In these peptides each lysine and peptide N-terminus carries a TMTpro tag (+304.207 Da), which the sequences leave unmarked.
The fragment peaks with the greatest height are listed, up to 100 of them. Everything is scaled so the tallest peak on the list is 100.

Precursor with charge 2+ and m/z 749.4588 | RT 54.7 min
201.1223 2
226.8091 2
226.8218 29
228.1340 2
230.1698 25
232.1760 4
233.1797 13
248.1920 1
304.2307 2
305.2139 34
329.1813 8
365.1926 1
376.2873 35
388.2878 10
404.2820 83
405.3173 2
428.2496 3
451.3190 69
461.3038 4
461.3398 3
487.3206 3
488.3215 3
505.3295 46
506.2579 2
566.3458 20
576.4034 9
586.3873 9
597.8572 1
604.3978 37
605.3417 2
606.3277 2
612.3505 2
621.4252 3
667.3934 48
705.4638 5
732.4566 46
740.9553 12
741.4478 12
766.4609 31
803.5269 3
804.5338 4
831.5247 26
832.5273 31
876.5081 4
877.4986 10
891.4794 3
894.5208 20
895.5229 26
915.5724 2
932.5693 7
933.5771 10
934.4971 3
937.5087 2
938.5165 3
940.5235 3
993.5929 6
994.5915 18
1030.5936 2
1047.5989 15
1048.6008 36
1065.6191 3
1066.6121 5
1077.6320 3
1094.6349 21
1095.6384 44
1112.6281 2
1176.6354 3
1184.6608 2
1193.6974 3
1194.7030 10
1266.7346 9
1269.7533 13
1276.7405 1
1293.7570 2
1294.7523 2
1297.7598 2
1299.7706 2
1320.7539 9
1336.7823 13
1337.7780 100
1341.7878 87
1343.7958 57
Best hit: VTVQVTDK
How sure: 0.99
Theoretical neutral mass: 1496.9059 Da | Mass error: -1.9 ppm | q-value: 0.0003 | Protein match: MaoC family protein (maoC, Q6MPS9) | Position in protein: 13-20 | Stretches of unproven order: none
Fragment assignments: 451.3190 (y1+); 566.3458 (y2+); 667.3934 (y3+); 766.4609 (y4+); 894.5208 (y5+); 993.5929 (y6+); 1094.6349 (y7+); 404.2820 (b1+); 505.3295 (b2+); 604.3978 (b3+); 732.4566 (b4+); 831.5247 (b5+); 932.5693 (b6+); 1047.5989 (b7+); 876.5081 (y5-H2O+); 877.4986 (y5-NH3+); 487.3206 (b2-H2O+); 586.3873 (b3-H2O+); 376.2873 (a1+); 576.4034 (a3+); 803.5269 (a5+); 201.1223 (int(TV)); 228.1340 (int(VQ)); 329.1813 (int(TVQ)); 428.2496 (int(TVQV)); 305.2139 (tag ion)

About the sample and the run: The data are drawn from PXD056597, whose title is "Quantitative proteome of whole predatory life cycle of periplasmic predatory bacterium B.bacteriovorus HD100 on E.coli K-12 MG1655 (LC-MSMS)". The sample was sourced from Bdellovibrio bacteriovorus HD100. Experimental condition: strain: HD100 and K-12 MG1655; material: cell pellet; genotype: wild type; medium: Ca/HEPES buffer. Digestion enzyme: trypsin. Mass spectrometer: Orbitrap Fusion Lumos.